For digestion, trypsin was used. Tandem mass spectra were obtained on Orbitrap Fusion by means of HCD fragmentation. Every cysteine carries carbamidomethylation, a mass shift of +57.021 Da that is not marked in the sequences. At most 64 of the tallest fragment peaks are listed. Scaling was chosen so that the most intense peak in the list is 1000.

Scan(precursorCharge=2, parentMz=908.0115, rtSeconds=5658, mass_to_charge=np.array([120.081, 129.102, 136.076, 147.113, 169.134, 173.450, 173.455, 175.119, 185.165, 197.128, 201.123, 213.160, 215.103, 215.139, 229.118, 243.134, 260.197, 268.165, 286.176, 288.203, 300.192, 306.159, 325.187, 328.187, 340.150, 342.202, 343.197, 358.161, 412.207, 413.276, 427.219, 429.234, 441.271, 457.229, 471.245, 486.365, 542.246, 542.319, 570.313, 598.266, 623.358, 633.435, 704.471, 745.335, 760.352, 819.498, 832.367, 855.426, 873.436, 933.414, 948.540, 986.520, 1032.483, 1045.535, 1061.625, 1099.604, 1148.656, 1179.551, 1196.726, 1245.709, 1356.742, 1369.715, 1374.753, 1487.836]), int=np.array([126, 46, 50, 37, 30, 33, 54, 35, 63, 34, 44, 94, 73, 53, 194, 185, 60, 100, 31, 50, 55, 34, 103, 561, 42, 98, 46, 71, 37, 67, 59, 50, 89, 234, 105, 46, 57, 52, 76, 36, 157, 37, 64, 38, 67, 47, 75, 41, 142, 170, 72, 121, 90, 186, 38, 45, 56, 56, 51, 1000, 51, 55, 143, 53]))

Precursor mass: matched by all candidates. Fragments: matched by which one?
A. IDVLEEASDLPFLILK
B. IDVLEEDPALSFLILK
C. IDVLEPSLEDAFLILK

Best fit: C
Per candidate, the matched b and y ions number 12 for A, 12 for B and 17 for C.

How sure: almost certain, 99%
Fragment assignments: 1245.709 = y11+, 328.187 = b3+, 457.229 = internal-DVLE, 229.118 = b2+, 243.134 = internal-LE, 623.358 = y11++, 1374.753 = y12+, 120.081 = immonium F, 342.202 = internal-VLE, 213.160 = internal-VL, 441.271 = b4+, 570.313 = b5+, 215.103 = internal-DV, 948.540 = y8+, 358.161 = internal-LED, 413.276 = a4+, 704.471 = y6+, 185.165 = internal-VL-CO, 260.197 = y2+, 427.219 = internal-LEPS, 542.246 = internal-PSLED, 1148.656 = y10+, 300.192 = a3+, 215.139 = internal-LE-CO, 1487.836 = y13+, 542.319 = a5+, 1356.742 = y12-H2O+, 819.498 = y7+, 486.365 = y4+, 129.102 = y1-H2O+, 201.123 = a2+, 340.150 = internal-LED-H2O, 1061.625 = y9+, 147.113 = y1+, 633.435 = y5+